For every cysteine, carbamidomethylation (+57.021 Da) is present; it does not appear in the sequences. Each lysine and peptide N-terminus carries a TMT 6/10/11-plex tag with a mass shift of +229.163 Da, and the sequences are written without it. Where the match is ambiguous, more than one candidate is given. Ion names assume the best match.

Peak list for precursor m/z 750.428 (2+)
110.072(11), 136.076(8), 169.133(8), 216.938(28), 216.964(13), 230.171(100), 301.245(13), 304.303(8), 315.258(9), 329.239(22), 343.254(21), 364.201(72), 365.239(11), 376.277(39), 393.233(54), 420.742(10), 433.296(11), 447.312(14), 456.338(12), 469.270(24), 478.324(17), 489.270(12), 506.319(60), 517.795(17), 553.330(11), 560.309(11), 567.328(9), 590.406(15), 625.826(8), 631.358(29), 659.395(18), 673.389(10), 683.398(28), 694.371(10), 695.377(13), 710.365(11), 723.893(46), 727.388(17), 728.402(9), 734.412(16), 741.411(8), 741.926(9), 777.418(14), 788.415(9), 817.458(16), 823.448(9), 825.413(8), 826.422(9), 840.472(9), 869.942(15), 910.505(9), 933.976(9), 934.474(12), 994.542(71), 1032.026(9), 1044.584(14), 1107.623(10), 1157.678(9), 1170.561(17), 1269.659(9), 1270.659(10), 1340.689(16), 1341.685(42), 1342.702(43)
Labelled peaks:
376.28 y1
433.30 y2
683.40 y4
994.54 y7
1107.62 y8
393.23 b1
506.32 b2
817.46 b5
365.24 a1
478.32 a2
741.93 precursor-17^2+
136.08 imm(Y)
230.17 tag ion
Potential peptides: {"YIPVDSYGK": 0.95}
Modifications: only the fixed ones
Chemical formula: C65[13C]8H112N12[15N]2O19
Bond coverage: 5 of 8
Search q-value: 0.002
From protein: GDP-fucose protein O-fucosyltransferase 4 (Fut11, Q68FV3)
Protein's organism: Rattus norvegicus
Order not shown by the fragments: P3-D5, S6-Y7
Likely interfering peptide: VCALMSCAK (2+), giving y2 447.31, b2 489.27, b3 560.31, b4 673.39, y4 694.37, y5 825.41

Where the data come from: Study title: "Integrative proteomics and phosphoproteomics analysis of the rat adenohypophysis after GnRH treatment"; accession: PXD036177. The analysed material came from Rattus norvegicus. Sample details: material: adenohypophysis; multiplexed conditions: negative control and GnRH (gonadorelin) treated. Proteolytic enzyme: trypsin. Recorded with HCD fragmentation (instrument: Q Exactive HF).